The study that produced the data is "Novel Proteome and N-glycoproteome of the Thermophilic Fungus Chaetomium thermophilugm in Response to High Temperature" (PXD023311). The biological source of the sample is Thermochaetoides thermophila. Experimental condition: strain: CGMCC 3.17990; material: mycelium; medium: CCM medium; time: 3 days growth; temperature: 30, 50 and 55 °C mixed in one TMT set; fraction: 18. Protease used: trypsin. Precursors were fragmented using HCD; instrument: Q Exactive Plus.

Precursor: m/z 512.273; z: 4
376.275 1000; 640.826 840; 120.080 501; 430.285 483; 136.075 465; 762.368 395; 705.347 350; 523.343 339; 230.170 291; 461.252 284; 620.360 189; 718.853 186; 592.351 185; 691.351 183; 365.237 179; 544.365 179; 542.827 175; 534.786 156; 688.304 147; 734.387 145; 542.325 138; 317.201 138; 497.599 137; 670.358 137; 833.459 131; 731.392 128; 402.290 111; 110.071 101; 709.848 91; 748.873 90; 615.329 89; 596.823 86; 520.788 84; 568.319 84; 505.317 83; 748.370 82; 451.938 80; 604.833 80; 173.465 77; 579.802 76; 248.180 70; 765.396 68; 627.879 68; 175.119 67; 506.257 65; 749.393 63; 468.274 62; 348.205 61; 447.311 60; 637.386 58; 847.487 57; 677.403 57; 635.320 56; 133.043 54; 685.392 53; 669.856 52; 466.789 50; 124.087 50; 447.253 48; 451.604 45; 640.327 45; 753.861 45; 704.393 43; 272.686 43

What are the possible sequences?
[TMT6plex]-SIYGDRFPDENFK[TMT6plex] [99%]

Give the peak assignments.
376.275 is y1; 640.826 is b9++; 120.080 is immonium F; 430.285 is b2; 136.075 is immonium Y; 762.368 is b11++; 705.347 is b10++; 523.343 is y2; 230.170 is tag ion; 461.252 is b6++; 620.360 is y3-NH3; 718.853 is y10-NH3++; 534.786 is b7++; 317.201 is b1; 402.290 is a2; 765.396 is b5; 637.386 is y3; 753.861 is b11-NH3++

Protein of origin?
Peptidyl-prolyl cis-trans isomerase (CTHT_0027920, G0S7F1, Chaetomium thermophilum), residues 108 to 120.

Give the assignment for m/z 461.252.
It is b6++ at m/z 461.252: the first 6 residues (SIYGDR), charge 2+.

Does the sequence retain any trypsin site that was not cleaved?
1, on the C-terminal side of R6.